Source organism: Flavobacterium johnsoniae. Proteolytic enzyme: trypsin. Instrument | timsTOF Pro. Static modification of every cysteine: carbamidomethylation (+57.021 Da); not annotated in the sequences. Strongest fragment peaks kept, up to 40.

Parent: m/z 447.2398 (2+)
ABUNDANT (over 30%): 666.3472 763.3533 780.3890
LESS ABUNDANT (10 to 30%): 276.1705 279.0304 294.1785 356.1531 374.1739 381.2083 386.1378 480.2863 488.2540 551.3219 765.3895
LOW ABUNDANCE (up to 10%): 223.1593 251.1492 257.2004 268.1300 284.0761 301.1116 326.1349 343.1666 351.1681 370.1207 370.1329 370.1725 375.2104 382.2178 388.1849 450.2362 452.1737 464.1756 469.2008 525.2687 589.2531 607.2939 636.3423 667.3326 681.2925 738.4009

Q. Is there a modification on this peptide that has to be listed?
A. No modification to report.

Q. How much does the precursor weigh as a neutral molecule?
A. From (m/z − 1.00728) × 2 we get 892.465 Da.

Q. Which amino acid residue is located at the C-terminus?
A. The residue is lysine (K).

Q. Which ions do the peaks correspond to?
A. 294.1785 is y2+; 381.2083 is y3+; 480.2863 is y4+; 551.3219 is y5+; 666.3472 is y6+; 780.3890 is y7+; 343.1666 is b3+; 276.1705 is y2-H2O+; 763.3533 is y7-NH3+; 326.1349 is b3-NH3+

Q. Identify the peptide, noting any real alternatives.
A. LNDAVSFK
Probability: 0.99

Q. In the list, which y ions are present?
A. y2, y3, y4, y5, y6 and y7.

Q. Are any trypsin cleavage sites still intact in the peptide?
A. Missed sites: 0.

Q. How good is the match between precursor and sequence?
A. By calculation the m/z is 447.2400, which means an error of -0.4 ppm.